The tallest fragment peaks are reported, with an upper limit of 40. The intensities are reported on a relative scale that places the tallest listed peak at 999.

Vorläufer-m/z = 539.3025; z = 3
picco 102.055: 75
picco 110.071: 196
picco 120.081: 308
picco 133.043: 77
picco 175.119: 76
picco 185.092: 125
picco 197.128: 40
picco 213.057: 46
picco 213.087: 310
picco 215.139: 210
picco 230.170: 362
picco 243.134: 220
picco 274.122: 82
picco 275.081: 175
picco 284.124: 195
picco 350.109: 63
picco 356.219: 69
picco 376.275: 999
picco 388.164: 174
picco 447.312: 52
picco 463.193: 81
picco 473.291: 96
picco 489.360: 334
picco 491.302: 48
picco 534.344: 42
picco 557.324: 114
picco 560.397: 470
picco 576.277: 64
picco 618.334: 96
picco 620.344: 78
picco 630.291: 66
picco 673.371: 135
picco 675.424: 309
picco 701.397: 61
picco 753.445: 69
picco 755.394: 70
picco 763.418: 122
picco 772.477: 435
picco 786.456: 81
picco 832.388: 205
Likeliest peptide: LEIC[Carbamidomethyl]NLTPDALK[TMT6plex]
Confidence in the match: 0.99
Elemental formula: C68[13C]4H123N16[15N]O22S; Calculated mass: 1614.8854 Da; Precursor error: +0.2 ppm; Matched intensity: 69%; Bonds covered: 8 of 11; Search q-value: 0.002; Protein match: Calpain-1 catalytic subunit (CAPN1, P07384); Location: 348-359; Protein's organism: Homo sapiens; Order not shown by the fragments: L1-E2, C4-N5, L6-T7
Peak identities:
picco 102.055: 75 = imm(E)
picco 110.071: 196 = ?
picco 120.081: 308 = ?
picco 133.043: 77 = imm(C(cam))
picco 175.119: 76 = ?
picco 185.092: 125 = internal-PD-CO
picco 197.128: 40 = ?
picco 213.057: 46 = ?
picco 213.087: 310 = internal-PD
picco 215.139: 210 = a2+
picco 230.170: 362 = whole tag
picco 243.134: 220 = b2+
picco 274.122: 82 = internal-IC[Carbamidomethyl]
picco 275.081: 175 = internal-C[Carbamidomethyl]N
picco 284.124: 195 = internal-PDA
picco 350.109: 63 = ?
picco 356.219: 69 = b3+
picco 376.275: 999 = y1+
picco 388.164: 174 = internal-IC[Carbamidomethyl]N
picco 447.312: 52 = ?
picco 463.193: 81 = ?
picco 473.291: 96 = ?
picco 489.360: 334 = y2+
picco 491.302: 48 = ?
picco 534.344: 42 = ?
picco 557.324: 114 = ?
picco 560.397: 470 = y3+
picco 576.277: 64 = ?
picco 618.334: 96 = ?
picco 620.344: 78 = ?
picco 630.291: 66 = b5+
picco 673.371: 135 = ?
picco 675.424: 309 = y4+
picco 701.397: 61 = ?
picco 753.445: 69 = ?
picco 755.394: 70 = ?
picco 763.418: 122 = ?
picco 772.477: 435 = y5+
picco 786.456: 81 = ?
picco 832.388: 205 = ?

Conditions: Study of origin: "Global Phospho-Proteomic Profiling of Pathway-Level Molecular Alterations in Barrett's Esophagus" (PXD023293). Source species: Homo sapiens. Peptides were produced with trypsin as the protease. Recorded on Q Exactive HF-X. The software merged each recognised isotope cluster into one peak at charge 1.